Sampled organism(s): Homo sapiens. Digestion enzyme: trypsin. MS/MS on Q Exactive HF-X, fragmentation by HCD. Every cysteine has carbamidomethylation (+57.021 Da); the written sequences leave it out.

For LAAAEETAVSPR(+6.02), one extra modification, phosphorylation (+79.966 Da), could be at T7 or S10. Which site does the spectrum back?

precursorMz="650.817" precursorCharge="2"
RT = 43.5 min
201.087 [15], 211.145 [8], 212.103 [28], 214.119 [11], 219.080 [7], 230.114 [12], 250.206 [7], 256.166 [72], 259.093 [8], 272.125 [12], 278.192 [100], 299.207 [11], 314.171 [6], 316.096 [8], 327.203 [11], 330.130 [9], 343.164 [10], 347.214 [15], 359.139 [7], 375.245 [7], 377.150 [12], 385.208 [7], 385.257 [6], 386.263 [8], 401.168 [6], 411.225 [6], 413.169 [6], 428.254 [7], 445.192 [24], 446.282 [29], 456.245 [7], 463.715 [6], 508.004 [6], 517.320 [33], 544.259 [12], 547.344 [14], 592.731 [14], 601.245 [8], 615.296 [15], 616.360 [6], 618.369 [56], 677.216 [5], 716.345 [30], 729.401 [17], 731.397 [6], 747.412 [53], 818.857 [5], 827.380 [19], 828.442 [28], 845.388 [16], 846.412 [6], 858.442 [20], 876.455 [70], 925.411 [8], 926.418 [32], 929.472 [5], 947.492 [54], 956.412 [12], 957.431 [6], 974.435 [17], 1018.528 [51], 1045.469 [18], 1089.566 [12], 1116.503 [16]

On the basis of y3 at 445.192, y4 at 544.259 and y5 at 615.296, the site that fits is S10, not T7. The modification sits at S10, so the peptide is LAAAEETAVS(+79.97)PR(+6.02).

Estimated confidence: confident, 99%
Peak identities:
ion	m/z
AE internal	201.087
AAA internal	214.119
b3	256.166
EE internal	259.093
AAE internal	272.125
y2	278.192
a4	299.207
b4	327.203
AEE internal	330.130
AAAE internal	343.164
y3-98	347.214
AAEE internal	401.168
a5	428.254
y3	445.192
y4-98	446.282
b5	456.245
y5-98	517.320
y4	544.259
y5	615.296
y6-98	618.369
y6	716.345
y7-98	747.412
y7-18	827.380
y7	845.388
y8-98	876.455
y9-98	947.492
y8-18	956.412
y8	974.435
y10-98	1018.528
y9	1045.469
y11-98	1089.566
y10	1116.503